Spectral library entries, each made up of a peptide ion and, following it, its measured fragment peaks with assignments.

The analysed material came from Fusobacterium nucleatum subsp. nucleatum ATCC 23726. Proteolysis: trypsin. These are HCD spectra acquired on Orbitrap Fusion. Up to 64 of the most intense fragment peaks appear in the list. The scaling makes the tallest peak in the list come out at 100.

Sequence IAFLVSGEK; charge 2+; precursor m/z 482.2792
104.053 8.3
110.071 34.4
120.081 100.0 (imm F)
129.102 25.1 (y1-18)
130.086 12.8 (y1-17)
136.076 10.0
143.118 9.1
147.113 28.6 (y1)
155.082 18.7
157.134 31.4 (a2)
169.134 21.5
173.129 16.7
175.119 35.0
185.129 22.4 (b2)
185.165 8.6
186.092 7.8
197.129 22.0
204.102 4.5
219.113 10.2
231.113 26.8
233.165 18.4
240.171 5.3
249.124 42.6
254.161 10.5
258.145 6.6 (y2-18)
260.143 4.5 (y5^2)
261.160 16.0
268.166 9.7
273.120 6.9
274.104 4.8 (internal SGE)
276.156 4.9 (y2)
278.154 28.4
287.176 4.3
290.147 4.4
328.170 4.5
332.198 13.5 (b3)
333.177 15.2 (y3)
344.677 19.9
374.209 38.9
377.223 5.8
388.206 52.3
402.199 4.5 (y4-18)
404.161 6.5
420.210 48.0 (y4)
421.187 18.3
447.743 11.1
461.741 23.4
474.275 19.0
507.305 4.5
509.346 5.7
519.278 30.8 (y5)
521.278 8.2
534.271 15.0
569.786 7.1
591.293 75.0
610.350 14.6
632.363 16.3 (y6)
638.346 35.6
688.346 47.4
738.380 5.8
747.410 6.0
775.405 20.6
779.431 20.9 (y7)
850.468 15.9 (y8)
Certainty: very strong